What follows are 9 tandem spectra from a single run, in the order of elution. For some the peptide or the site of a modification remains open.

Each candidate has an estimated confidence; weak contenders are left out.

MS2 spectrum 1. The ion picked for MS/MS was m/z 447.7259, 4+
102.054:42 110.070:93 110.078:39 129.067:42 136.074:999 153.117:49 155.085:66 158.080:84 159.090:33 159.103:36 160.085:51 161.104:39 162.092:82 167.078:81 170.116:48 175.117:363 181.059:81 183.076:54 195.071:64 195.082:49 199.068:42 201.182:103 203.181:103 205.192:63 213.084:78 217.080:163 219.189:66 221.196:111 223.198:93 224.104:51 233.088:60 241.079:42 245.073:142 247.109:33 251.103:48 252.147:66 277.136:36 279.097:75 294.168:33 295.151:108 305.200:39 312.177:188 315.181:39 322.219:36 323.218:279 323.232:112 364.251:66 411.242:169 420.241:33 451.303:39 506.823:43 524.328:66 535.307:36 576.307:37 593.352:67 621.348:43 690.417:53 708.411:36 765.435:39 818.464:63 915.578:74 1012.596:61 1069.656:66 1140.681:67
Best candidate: none found

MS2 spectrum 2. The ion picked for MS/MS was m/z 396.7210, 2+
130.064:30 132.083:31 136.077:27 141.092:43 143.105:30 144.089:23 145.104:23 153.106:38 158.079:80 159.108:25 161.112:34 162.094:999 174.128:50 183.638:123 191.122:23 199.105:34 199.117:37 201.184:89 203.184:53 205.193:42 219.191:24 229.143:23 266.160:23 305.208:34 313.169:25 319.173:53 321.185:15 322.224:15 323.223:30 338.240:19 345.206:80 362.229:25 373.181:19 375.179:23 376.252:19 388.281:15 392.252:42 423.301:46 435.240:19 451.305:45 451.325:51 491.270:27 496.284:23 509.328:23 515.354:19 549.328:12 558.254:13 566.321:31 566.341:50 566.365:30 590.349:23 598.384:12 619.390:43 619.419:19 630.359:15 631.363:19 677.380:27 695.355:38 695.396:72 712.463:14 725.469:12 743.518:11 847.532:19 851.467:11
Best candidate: unassigned

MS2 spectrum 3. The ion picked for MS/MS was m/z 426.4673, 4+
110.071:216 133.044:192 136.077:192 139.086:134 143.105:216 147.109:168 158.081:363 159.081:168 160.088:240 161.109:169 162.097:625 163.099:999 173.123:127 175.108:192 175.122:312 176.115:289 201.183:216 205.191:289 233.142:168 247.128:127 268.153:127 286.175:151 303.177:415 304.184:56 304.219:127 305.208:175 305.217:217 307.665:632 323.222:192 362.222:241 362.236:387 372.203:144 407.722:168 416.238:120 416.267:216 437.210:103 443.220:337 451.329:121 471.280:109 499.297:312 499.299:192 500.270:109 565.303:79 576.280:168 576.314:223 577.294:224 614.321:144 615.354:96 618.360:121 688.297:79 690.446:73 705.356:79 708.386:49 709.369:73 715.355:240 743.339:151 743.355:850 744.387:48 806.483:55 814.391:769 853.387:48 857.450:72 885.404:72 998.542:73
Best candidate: (+304.21)-GHDEAALEC(+57.02)LQR
Reliability: near certain
Runners-up: none found
Error: -0.6 ppm; Cleavages seen: 9 of 11; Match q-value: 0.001; Residues the ladder does not order: L7-C9
Annotated peaks: {"110.071": "imm. H", "133.044": "imm. C(cam)", "175.122": "y1", "303.177": "y2", "307.665": "b3++", "362.236": "b1", "416.267": "y3", "443.220": "b6++", "499.297": "b2", "614.321": "b3", "688.297": "y5-NH3", "743.355": "b4", "814.391": "b5"}

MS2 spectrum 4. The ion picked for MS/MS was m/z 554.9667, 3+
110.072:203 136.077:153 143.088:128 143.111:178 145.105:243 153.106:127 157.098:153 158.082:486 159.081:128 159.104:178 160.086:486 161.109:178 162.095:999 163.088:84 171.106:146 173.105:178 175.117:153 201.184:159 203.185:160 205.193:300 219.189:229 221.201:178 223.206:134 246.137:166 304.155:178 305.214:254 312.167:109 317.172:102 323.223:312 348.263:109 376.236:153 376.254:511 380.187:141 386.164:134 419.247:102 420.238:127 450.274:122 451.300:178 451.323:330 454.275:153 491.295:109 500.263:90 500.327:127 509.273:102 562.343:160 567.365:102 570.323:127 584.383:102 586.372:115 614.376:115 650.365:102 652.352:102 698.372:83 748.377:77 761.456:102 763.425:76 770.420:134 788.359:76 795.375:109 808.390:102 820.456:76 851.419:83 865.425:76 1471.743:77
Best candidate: none found

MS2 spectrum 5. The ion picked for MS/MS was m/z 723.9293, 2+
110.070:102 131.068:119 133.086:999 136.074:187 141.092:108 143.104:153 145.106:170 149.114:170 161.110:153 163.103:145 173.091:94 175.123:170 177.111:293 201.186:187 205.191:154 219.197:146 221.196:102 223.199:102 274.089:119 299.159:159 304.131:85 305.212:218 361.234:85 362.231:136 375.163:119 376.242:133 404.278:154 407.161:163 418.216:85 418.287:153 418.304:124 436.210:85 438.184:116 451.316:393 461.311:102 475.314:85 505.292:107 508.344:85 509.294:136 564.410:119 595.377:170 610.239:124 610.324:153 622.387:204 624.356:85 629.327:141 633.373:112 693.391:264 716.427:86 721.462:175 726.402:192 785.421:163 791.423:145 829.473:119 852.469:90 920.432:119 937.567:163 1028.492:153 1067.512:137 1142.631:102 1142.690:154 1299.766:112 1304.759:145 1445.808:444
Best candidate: (+304.21)-GFLVMGSK(+304.21)
Reliability: very likely
Runners-up: none found
Error: -5.9 ppm; Cleavages seen: 6 of 7; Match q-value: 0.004; Residues the ladder does not order: G6-S7
Annotated peaks: {"305.212": "intact tag", "362.231": "b1", "451.316": "y1", "509.294": "b2", "595.377": "y3", "622.387": "b3", "721.462": "b4", "726.402": "y4"}

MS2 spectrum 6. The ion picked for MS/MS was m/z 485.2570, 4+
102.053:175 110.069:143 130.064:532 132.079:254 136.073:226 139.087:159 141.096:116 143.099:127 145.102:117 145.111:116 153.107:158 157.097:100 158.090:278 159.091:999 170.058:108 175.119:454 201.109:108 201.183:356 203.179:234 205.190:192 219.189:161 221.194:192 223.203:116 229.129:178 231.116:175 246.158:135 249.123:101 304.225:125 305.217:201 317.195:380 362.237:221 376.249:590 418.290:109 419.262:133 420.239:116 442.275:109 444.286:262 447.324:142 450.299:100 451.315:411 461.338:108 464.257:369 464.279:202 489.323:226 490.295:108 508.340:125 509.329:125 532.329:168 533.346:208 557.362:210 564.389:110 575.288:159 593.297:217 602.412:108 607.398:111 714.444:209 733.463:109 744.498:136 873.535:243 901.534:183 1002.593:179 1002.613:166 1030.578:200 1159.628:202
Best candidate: none found

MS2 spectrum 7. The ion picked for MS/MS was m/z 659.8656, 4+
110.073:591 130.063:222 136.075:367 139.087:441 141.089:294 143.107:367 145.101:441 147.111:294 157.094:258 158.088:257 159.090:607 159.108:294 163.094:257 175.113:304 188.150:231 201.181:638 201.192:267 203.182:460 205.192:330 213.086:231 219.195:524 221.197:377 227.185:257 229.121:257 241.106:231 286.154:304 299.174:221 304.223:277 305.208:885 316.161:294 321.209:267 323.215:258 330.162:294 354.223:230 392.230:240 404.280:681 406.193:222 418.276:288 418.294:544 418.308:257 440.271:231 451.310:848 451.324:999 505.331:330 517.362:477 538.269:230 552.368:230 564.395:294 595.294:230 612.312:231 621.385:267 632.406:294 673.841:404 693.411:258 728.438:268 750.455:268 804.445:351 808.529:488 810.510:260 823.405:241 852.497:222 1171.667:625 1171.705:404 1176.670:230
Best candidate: unidentified

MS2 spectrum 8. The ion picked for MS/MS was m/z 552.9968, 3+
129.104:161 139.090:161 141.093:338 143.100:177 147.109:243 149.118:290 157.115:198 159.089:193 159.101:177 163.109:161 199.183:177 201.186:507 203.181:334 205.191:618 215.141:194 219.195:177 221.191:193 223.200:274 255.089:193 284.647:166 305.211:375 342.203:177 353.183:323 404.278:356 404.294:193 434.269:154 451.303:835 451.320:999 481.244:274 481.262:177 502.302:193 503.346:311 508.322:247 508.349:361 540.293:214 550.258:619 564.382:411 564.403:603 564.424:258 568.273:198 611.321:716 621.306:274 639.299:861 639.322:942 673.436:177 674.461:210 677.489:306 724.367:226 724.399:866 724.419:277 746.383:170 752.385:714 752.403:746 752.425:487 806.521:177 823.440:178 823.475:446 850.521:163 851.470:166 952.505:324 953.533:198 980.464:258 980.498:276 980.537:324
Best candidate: not identified

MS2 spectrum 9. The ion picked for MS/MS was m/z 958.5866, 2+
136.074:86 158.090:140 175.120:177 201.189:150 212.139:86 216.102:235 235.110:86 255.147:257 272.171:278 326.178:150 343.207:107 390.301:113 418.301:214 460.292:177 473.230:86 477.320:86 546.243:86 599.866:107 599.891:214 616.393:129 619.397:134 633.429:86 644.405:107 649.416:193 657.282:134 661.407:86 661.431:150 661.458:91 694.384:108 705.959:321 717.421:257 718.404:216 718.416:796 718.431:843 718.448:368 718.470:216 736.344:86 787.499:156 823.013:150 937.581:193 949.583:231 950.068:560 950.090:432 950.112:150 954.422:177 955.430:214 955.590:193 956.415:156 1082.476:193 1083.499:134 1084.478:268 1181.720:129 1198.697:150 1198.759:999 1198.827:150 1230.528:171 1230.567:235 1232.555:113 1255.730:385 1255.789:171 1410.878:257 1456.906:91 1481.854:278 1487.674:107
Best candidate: (+304.21)-LSRPVILDVLYAPR
Reliability: near certain
Runners-up: none found
Error: +1.3 ppm; Cleavages seen: 8 of 13; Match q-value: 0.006; Residues the ladder does not order: S2-R3, P4-D8
Annotated peaks: {"136.074": "imm. Y", "158.090": "y1-NH3", "175.120": "y1", "235.110": "internal YA", "255.147": "y2-NH3", "272.171": "y2", "326.178": "y3-NH3", "343.207": "y3", "390.301": "a1", "418.301": "b1", "599.866": "b8++", "633.429": "a3", "644.405": "b3-NH3", "649.416": "b9++", "661.431": "b3", "705.959": "b10++", "718.431": "y6", "787.499": "b11++", "823.013": "b12++", "949.583": "p-H2O++", "950.068": "p-NH3++", "950.090": "p-H2O++ iso1", "1181.720": "b8-NH3", "1198.759": "b8", "1255.730": "y11", "1410.878": "b10", "1481.854": "y13-NH3"}

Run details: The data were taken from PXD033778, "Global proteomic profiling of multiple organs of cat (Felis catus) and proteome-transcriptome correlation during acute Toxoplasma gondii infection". In terms of species, the sample is from Felis catus. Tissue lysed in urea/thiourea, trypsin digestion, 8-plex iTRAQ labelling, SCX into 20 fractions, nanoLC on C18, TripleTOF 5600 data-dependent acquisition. Sample conditions: time: 7 days post-infection. The protease here was trypsin. The mass spectrometer used for acquisition was TripleTOF 5600.